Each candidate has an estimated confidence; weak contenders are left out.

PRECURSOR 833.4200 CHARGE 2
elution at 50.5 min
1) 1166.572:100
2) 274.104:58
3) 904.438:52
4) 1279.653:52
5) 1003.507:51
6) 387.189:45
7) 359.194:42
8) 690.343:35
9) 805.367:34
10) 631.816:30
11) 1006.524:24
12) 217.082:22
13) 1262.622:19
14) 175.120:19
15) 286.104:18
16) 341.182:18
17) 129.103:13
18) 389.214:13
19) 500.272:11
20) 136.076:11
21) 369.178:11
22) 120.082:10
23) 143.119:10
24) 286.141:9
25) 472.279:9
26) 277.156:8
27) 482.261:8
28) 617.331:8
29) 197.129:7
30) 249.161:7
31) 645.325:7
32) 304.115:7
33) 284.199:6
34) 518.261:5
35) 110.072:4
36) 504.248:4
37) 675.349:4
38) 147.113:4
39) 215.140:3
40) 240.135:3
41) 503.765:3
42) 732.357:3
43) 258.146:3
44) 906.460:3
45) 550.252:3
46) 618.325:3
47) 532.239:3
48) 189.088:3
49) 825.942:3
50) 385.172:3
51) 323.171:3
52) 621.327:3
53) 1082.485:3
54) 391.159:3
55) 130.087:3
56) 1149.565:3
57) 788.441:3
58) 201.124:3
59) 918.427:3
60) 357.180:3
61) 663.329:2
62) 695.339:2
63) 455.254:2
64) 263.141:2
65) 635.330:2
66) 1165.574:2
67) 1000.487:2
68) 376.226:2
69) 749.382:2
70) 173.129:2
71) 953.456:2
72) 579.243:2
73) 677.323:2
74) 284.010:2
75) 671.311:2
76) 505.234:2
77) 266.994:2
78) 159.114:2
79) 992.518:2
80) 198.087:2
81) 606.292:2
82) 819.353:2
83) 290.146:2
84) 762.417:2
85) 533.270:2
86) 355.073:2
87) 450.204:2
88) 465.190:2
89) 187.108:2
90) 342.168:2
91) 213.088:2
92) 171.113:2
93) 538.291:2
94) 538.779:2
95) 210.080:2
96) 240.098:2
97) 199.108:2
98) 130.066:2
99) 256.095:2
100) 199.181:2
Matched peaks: y1 at 175.120 | y2 at 290.146 | y3 at 389.214 | y4 at 504.248 | y6 at 690.343 | y7 at 805.367 | y8 at 904.438 | y9 at 1003.507 | y10 at 1166.572 | y11 at 1279.653 | b2 at 217.082 | b3 at 274.104 | b4 at 387.189 | b5 at 500.272 | y11-NH3 at 1262.622 | y11-NH3(2+) at 631.816 | b3-H2O at 256.095 | b4-H2O at 369.178 | b5-H2O at 482.261 | b6-H2O at 645.325 | a2 at 189.088 | a4 at 359.194 | a5 at 472.279 | GI-CO internal at 143.119 | SV-CO internal at 159.114 | GI internal at 171.113 | SV internal at 187.108 | IY-CO internal at 249.161 | YV internal at 263.141 | IY internal at 277.156 | GII internal at 284.199 | DGI internal at 286.141 | IYV internal at 376.226 | Imm-Y at 136.076
Rank 1: TDGIIYVVDSVDVDR, 99%
Mods: none; Explained intensity: 74%; Species: Homo sapiens

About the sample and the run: Species: Homo sapiens. How were the ions fragmented? By HCD.